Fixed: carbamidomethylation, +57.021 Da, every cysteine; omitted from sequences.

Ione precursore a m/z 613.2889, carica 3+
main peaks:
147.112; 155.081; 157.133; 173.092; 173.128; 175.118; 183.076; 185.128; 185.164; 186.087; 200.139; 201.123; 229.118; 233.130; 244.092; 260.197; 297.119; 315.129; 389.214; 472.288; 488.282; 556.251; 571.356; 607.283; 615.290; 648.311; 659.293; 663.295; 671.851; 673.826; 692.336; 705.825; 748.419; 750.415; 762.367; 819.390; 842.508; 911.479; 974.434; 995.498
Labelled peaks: y1 = 175.118 | y5 = 659.293 | y8 = 974.434 | y9++ = 556.251 | y11++ = 648.311 | y12++ = 705.825 | y13++ = 762.367 | b3 = 315.129 | y12-CH4SO++ = 673.826 | b3-H2O = 297.119 | prec-H2O+++ = 607.283
Likeliest peptide: EQGLDAIHDTVHEM(ox)AR, probability 0.90
Modified residues: oxidation on M14 | Chemical formula: C75H120N24O28S | Monoisotopic mass: 1836.8425 Da | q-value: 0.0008

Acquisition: The protease used was trypsin. Which instrument and fragmentation? Orbitrap Fusion and HCD.